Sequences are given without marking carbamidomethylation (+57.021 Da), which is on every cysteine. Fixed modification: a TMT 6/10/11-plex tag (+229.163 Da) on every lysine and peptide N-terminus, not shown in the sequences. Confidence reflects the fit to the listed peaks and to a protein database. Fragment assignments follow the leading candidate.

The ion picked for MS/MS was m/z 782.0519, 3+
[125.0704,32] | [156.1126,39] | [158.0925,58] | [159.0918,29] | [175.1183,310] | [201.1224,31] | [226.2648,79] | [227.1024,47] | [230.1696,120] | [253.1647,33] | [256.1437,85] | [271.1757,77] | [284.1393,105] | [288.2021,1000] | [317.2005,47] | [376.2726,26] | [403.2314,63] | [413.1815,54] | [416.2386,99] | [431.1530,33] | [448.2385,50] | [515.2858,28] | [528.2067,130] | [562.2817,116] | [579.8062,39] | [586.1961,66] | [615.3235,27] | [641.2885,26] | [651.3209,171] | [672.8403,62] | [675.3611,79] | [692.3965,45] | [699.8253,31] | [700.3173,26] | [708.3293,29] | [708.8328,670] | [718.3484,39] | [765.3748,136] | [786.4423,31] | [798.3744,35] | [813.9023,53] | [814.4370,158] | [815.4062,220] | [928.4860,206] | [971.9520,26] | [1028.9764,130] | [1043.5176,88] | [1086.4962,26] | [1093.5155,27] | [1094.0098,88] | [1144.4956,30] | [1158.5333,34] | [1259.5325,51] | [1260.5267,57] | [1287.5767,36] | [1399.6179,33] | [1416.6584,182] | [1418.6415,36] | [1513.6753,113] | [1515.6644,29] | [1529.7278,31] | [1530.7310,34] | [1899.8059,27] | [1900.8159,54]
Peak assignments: 175.1183 = y1 +R, 288.2021 = y2 +L, 403.2314 = y3 +D, 718.3484 = y5 +WE, 815.4062 = y6 +P, 928.4860 = y7 +I, 1043.5176 = y8 +D, 1158.5333 = y9 +D, 1287.5767 = y10 +E, 1513.6753 = y12 +PE, 317.2005 = b1 +S, 448.2385 = b2 +M, 562.2817 = b3 +N, 675.3611 = b4 +L, 416.2386 = b5^2 +R, 651.3209 = b9^2, 1416.6584 = b10 +D, 708.8328 = b10^2, 1529.7278 = b11 +I, 765.3748 = b11^2, 813.9023 = b12^2 +P, 1028.9764 = b15^2 +WED, 158.0925 = y1-NH3, 271.1757 = y2-NH3, 798.3744 = y6-NH3, 814.4370 = b5-NH3, 1399.6179 = b10-NH3, 699.8253 = b10-H2O^2, 700.3173 = b10-NH3^2, 227.1024 = internal PE, 256.1437 = internal PW-CO, 284.1393 = internal PW, 413.1815 = internal PWE, 431.1530 = internal WED, 528.2067 = internal PWED, 586.1961 = internal PEEDD, 641.2885 = internal PWEDL, 159.0918 = W immonium, 230.1696 = whole tag, 1530.7310 = b11+i
Best match: SMNLRPEEDDIPWEDLR (firm, 99%)
Modifications: only the fixed ones
Explained intensity: 84%
Bonds covered: 14 of 16
From protein: N-alpha-acetyltransferase 25, NatB auxiliary subunit (NAA25, Q14CX7)

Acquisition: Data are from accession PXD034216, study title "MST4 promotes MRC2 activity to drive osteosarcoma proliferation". The sample under study is from Homo sapiens. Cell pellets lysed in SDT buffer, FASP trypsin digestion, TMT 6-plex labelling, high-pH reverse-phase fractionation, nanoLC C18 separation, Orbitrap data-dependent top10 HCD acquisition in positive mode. Proteins were subjected to digestion with trypsin. MS/MS on Orbitrap Fusion, fragmentation by HCD.